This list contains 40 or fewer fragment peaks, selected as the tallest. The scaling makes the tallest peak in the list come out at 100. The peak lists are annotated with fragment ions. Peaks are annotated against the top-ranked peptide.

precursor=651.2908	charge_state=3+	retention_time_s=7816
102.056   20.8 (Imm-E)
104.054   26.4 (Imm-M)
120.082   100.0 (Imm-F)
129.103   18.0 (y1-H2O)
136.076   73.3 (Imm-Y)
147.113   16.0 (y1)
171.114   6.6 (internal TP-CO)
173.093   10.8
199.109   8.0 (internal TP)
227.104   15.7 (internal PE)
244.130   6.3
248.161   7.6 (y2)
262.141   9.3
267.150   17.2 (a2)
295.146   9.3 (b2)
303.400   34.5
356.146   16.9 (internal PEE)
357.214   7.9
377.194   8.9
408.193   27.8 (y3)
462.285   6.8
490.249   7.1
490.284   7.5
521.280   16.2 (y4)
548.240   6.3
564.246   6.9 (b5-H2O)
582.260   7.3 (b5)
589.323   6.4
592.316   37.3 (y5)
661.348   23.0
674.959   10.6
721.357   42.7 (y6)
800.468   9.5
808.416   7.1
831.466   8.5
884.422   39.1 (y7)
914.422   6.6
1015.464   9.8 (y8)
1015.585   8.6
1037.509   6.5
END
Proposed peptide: FFEGTPEEMYEALC[+57.0215]TK
Estimated probability: 99%
Other possibilities: n/a
Theoretical neutral mass: 1950.8380 Da | Intensity explained: 73% | Bonds covered: 10 of 15 | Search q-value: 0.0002 | Neutral mass: 1950.851 Da

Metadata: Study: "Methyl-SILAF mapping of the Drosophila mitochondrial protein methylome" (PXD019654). Origin (species): Drosophila melanogaster. The study maps mitochondrial protein methylation in Drosophila larvae using stable isotope labelling of amino acids in flies (methyl-SILAF) on holidic food. These runs appear to test whether folate species contribute methyl groups to proteins: larvae were fed heavy-labelled serine and total lysates were compared with a background run. Peptides were produced with trypsin as the protease. Fragmentation type: HCD.